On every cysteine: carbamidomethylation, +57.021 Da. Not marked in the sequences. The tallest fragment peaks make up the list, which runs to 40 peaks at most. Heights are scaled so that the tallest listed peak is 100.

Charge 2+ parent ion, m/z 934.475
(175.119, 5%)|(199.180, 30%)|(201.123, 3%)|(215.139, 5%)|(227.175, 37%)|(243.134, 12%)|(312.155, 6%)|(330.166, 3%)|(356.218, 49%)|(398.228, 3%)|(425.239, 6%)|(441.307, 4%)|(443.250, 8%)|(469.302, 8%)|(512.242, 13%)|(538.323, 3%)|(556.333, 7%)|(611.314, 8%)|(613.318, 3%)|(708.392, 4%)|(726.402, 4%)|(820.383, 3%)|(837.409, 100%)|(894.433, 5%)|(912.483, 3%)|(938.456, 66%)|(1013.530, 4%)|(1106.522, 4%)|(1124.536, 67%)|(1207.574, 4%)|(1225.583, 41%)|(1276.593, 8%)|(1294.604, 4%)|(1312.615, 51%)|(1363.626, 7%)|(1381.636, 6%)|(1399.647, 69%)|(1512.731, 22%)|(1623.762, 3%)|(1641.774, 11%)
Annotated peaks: 175.119 [y1+]; 512.242 [y4+]; 611.314 [y5+]; 837.409 [y7+]; 938.456 [y8+]; 1124.536 [y9+]; 1225.583 [y10+]; 1312.615 [y11+]; 1399.647 [y12+]; 1512.731 [y13+]; 1641.774 [y14+]; 227.175 [b2+]; 356.218 [b3+]; 469.302 [b4+]; 556.333 [b5+]; 820.383 [y7-NH3+]; 1106.522 [y9-H2O+]; 1207.574 [y10-H2O+]; 1294.604 [y11-H2O+]; 1381.636 [y12-H2O+]; 1623.762 [y14-H2O+]; 538.323 [b5-H2O+]; 726.402 [b7-H2O+]; 912.483 [b8-H2O+]; 1013.530 [b9-H2O+]; 199.180 [a2+]; 441.307 [a4+]; 201.123 [int LS]; 215.139 [int LE-CO]; 243.134 [int LE]; 312.155 [int ELS-H2O]; 330.166 [int ELS]; 443.250 [int LELS]
Matches:
* LLELSSTWTPEVSSYR	secure, 99%
PTMs: none
Elemental formula: C84H130N20O28
Monoisotopic mass: 1866.9363 Da
Explained intensity: 95%
Bond coverage: 11 of 15
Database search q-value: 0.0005
Order not fixed by the main ion series: P10-E11, S13-Y15

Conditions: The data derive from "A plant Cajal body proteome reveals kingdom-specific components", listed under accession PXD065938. Species sampled: Nicotiana benthamiana. The sample: material: leaf nuclear fractions and isolated Cajal bodies; extract: fluorescence-activated sorted nuclei and particles, crosslink reversed; method: label-free, Orbitrap Exploris 480, top20 HCD; pooled peak list. Digestion protease: trypsin. Where isotope peaks gave a fragment's charge, it was converted to its singly charged m/z.